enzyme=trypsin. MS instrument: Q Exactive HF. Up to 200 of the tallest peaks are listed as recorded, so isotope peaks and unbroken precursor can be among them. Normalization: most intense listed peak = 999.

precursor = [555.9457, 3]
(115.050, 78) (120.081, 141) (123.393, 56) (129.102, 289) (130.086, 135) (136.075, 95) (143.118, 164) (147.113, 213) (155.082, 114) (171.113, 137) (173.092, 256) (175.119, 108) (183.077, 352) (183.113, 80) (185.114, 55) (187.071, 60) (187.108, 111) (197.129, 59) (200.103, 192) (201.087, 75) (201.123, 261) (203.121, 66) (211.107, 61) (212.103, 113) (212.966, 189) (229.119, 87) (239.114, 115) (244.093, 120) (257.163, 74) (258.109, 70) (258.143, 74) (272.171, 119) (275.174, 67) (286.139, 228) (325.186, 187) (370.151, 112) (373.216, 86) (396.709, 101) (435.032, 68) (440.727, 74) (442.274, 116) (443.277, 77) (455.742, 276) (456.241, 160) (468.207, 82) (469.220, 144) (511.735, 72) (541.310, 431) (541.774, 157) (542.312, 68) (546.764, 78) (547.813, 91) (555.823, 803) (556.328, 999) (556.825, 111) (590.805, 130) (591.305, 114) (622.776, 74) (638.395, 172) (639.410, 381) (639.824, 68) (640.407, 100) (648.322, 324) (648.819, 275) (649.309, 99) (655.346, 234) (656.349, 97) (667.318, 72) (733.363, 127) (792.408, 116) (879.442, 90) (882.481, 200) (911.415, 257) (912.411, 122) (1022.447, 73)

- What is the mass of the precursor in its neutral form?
  Using (m/z − 1.00728) × 3, the mass is 1664.815 Da.

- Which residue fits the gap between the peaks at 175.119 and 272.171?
  Measured gap 97.052 versus residue mass 97.053: a match to proline (P).

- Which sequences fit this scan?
  EAGLDVTTSHNPATPR (confidence 0.99)

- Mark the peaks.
  173.092 -> a2 | 175.119 -> y1 | 183.077 -> b2-H2O | 201.087 -> b2 | 258.109 -> b3 | 272.171 -> y2 | 286.139 -> int GLD | 373.216 -> y3 | 396.709 -> y7 2+ | 468.207 -> b5-H2O | 541.310 -> y5 | 542.312 -> y5 isotope | 590.805 -> y11 2+ | 591.305 -> y11 2+ isotope | 648.322 -> y12 2+ | 648.819 -> y12 2+ isotope | 655.346 -> y6 | 656.349 -> y6 isotope | 733.363 -> y14 2+ | 792.408 -> y7 | 879.442 -> y8

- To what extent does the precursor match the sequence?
  The deviation from the calculated m/z of 555.9445 is +2.1 ppm.